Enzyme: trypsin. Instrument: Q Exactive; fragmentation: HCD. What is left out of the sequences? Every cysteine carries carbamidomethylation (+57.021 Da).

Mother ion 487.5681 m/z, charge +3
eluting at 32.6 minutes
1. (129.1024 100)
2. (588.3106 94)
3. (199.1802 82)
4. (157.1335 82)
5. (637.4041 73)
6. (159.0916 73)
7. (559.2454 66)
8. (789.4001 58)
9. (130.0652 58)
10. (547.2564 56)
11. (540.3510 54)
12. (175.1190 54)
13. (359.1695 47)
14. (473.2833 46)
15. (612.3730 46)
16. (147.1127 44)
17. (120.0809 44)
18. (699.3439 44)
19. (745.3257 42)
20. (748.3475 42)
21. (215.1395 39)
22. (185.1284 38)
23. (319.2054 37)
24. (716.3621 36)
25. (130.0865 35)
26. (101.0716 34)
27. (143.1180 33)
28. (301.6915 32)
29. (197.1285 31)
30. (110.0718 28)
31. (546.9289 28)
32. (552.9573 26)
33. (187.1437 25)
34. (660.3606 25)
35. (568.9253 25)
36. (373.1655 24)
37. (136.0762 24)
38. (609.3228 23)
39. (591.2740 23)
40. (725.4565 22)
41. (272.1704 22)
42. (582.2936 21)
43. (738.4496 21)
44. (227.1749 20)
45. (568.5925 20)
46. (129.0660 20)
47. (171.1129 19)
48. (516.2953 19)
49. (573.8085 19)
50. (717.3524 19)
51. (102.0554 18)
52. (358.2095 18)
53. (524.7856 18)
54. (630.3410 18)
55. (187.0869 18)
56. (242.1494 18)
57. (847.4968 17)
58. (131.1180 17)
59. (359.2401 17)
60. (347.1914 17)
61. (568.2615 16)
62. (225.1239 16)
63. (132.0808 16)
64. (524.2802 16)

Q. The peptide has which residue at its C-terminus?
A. Arginine (R)

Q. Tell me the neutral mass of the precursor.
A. 1459.682 Da; that is (m/z − 1.00728) times 3.

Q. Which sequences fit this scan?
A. TDRDAWQDNALR, 99%

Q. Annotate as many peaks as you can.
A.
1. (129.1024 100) ?
2. (588.3106 94) y5+
3. (199.1802 82) ?
4. (157.1335 82) ?
5. (637.4041 73) ?
6. (159.0916 73) W immonium
7. (559.2454 66) b5+
8. (789.4001 58) ?
9. (130.0652 58) ?
10. (547.2564 56) ?
11. (540.3510 54) ?
12. (175.1190 54) y1+
13. (359.1695 47) ?
14. (473.2833 46) y4+
15. (612.3730 46) ?
16. (147.1127 44) ?
17. (120.0809 44) ?
18. (699.3439 44) y6-NH3+
19. (745.3257 42) b6+
20. (748.3475 42) ?
21. (215.1395 39) ?
22. (185.1284 38) ?
23. (319.2054 37) ?
24. (716.3621 36) y6+
25. (130.0865 35) ?
26. (101.0716 34) Q immonium
27. (143.1180 33) ?
28. (301.6915 32) ?
29. (197.1285 31) ?
30. (110.0718 28) ?
31. (546.9289 28) ?
32. (552.9573 26) ?
33. (187.1437 25) ?
34. (660.3606 25) ?
35. (568.9253 25) ?
36. (373.1655 24) b6++
37. (136.0762 24) ?
38. (609.3228 23) ?
39. (591.2740 23) ?
40. (725.4565 22) ?
41. (272.1704 22) ?
42. (582.2936 21) ?
43. (738.4496 21) ?
44. (227.1749 20) ?
45. (568.5925 20) ?
46. (129.0660 20) ?
47. (171.1129 19) ?
48. (516.2953 19) ?
49. (573.8085 19) ?
50. (717.3524 19) ?
51. (102.0554 18) ?
52. (358.2095 18) ?
53. (524.7856 18) ?
54. (630.3410 18) ?
55. (187.0869 18) ?
56. (242.1494 18) ?
57. (847.4968 17) ?
58. (131.1180 17) ?
59. (359.2401 17) y3+
60. (347.1914 17) ?
61. (568.2615 16) ?
62. (225.1239 16) ?
63. (132.0808 16) ?
64. (524.2802 16) ?